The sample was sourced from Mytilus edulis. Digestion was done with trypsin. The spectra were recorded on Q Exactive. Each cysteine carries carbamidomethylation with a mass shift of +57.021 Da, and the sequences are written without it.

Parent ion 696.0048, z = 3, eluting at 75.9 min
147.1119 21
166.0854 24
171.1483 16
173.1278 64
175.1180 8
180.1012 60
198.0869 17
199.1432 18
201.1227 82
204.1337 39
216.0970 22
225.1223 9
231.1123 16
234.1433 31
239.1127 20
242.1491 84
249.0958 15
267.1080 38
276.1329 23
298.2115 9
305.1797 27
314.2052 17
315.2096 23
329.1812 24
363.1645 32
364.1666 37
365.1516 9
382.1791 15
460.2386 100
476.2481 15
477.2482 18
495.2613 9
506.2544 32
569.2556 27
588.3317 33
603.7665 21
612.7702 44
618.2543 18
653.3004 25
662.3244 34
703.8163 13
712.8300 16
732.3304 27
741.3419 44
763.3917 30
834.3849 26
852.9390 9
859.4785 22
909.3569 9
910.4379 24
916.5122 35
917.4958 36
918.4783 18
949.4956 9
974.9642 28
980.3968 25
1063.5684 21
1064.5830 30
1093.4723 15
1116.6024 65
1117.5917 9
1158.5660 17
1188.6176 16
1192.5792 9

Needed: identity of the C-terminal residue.
That is lysine (K).

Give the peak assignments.
- 147.1119: y(1) +K
- 204.1337: y(2) +G
- 305.1797: y(3) +T
- 506.2544: y(5) +SN
- 763.3917: y(8) +TGV
- 949.4956: y(10) +SV
- 852.9390: y(16)^2
- 910.4379: y(17)^2 +D
- 974.9642: y(18)^2 +E
- 267.1080: b(2) +HE
- 569.2556: b(9)^2
- 612.7702: b(10)^2 +S
- 712.8300: b(12)^2 +VT
- 741.3419: b(13)^2 +G
- 834.3849: b(15)^2 +VS
- 249.0958: b(2)-H2O
- 603.7665: b(10)-H2O^2
- 653.3004: b(11)-H2O^2
- 703.8163: b(12)-H2O^2
- 732.3304: b(13)-H2O^2
- 239.1127: a(2)

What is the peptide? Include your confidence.
HEDNDRLWASVTGVSNTGK (0.99)

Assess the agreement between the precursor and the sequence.
The m/z should be 696.0031 in theory, so the error is +2.4 ppm.

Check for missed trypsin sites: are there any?
Cleavage did not occur after R6; the total is 1.

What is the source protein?
Small ribosomal subunit protein uS5m (MEDL_46201, A0A8S3TQ55), residues 48 to 66; the same sequence is also encoded elsewhere (other genes: 1).